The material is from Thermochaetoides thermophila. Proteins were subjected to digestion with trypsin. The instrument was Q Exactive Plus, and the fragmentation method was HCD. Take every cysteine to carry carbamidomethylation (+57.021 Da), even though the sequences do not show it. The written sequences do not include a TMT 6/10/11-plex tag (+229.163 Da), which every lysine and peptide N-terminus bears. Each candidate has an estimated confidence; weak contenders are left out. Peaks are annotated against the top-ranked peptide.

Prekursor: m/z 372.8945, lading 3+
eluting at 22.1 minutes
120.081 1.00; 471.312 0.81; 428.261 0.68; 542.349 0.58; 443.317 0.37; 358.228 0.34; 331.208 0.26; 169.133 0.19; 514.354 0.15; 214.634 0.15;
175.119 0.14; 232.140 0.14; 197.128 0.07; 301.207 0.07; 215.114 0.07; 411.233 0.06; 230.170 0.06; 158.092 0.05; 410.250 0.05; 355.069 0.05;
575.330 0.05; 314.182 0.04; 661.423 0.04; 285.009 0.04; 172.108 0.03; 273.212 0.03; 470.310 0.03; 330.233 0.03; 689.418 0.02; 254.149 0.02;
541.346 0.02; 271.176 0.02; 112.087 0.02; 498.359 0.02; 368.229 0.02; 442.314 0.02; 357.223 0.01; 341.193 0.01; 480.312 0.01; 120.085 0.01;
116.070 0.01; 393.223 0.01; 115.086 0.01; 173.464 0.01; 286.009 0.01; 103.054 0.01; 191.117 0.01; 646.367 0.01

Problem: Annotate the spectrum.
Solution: 175.119 y1 +R, 232.140 y2 +G, 331.208 y3 +V, 428.261 y4 +P, 214.634 y4²⁺, 575.330 y5 +F, 646.367 y6 +A, 301.207 b1 +A, 358.228 b2 +G, 471.312 b3 +L, 542.349 b4 +A, 689.418 b5 +F, 158.092 y1-NH3, 215.114 y2-NH3, 314.182 y3-NH3, 410.250 y4-H2O, 411.233 y4-NH3, 273.212 a1, 330.233 a2, 443.317 a3, 514.354 a4, 661.423 a5, 169.133 int PV-CO, 197.128 int PV, 254.149 int PVG, 112.087 immonium R-NH3, 120.081 immonium F, 230.170 whole tag

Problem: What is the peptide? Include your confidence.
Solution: AGLAFPVGR - almost certain